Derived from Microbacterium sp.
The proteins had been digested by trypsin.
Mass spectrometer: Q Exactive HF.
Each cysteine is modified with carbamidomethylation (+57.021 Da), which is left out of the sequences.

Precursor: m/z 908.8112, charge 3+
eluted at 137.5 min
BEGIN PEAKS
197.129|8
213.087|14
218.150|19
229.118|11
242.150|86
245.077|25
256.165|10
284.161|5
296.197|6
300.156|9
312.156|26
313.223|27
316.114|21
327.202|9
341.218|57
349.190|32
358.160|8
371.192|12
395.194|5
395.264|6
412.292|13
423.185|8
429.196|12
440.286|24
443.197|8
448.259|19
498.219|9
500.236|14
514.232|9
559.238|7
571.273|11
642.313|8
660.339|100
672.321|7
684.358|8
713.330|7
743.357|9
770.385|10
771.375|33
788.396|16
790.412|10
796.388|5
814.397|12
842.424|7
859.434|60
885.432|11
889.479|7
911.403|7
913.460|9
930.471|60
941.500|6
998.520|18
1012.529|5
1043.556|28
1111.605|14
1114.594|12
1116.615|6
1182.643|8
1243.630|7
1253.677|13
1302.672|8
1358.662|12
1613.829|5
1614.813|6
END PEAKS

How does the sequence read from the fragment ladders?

With m/z 908.8112 and charge 3+, the precursor has a neutral mass of 2723.412 Da.

y ions, from the C-terminus, starting at water plus a proton (19.018):
y2 218.150: +199.132 = maybe A + K; order not shown
y3 349.190: +131.040 = M
y4 448.259: +99.069 = V
y6 660.339: +212.080 = maybe D + P; order not shown
y7 788.396: +128.057 = Q
y8 859.434: +71.038 = A
y9 930.471: +71.037 = A
y10 1043.556: +113.085 = L/I
y11 1114.594: +71.038 = A
y12 1243.630: +129.036 = E
y13 1358.662: +115.032 = D
y ion 1613.829: +255.167 = maybe R + V; order not shown
Gap from the last y ion to MH+: 1110.59 = an unresolved gap

Starting from a proton (1.007), the b series reads from the N-terminus:
b ion 242.150: +241.143 = maybe L/I + Q; order not shown
b ion 341.218: +99.068 = V
b ion 440.286: +99.068 = V
b ion 814.397: +374.111 = an unresolved gap
b ion 885.432: +71.035 = A
b ion 998.520: +113.088 = L/I
b ion 1111.605: +113.085 = L/I
b ion 1182.643: +71.038 = A
b ion 1253.677: +71.034 = A

Joining the ladders at b 1253.677 and y 1358.662: 113.09 = L/I

These singly charged ions give only part of the sequence: {241.143}VV{374.111}ALLAALDEALAAQ{212.080}VM{199.132}. L stands for leucine or isoleucine, which have the same mass.

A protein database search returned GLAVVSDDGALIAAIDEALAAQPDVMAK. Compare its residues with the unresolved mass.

241.143: GLA, 241.143 by calculation
374.111: SDDG, 374.107 by calculation
212.080: PD, 212.080 by calculation
199.132: AK, 199.132 by calculation
Whole peptide: calculated 2723.405 Da, measured 2723.412.

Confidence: very high, 99%
Peak identities: 218.150 y2 +AK, 349.190 y3 +M, 448.259 y4 +V, 660.339 y6 +PD, 788.396 y7 +Q, 859.434 y8 +A, 930.471 y9 +A, 1043.556 y10 +L, 1114.594 y11 +A, 1243.630 y12 +E, 1358.662 y13 +D, 1613.829 y16 +AAI, 242.150 b3 +GLA, 341.218 b4 +V, 440.286 b5 +V, 814.397 b9, 885.432 b10 +A, 998.520 b11 +L, 1111.605 b12 +I, 1182.643 b13 +A, 1253.677 b14 +A, 770.385 y7-H2O, 771.375 y7-NH3, 796.388 b9-H2O, 313.223 a4, 412.292 a5, 213.087 int. PD, 229.118 int. ID, 245.077 int. DE, 256.165 int. IAA, 300.156 int. AID, 312.156 int. PDV, 316.114 int. DEA, 327.202 int. ALAA, 358.160 int. IDE, 371.192 int. AAID, 429.196 int. AIDE, 443.197 int. PDVM, 514.232 int. PDVMA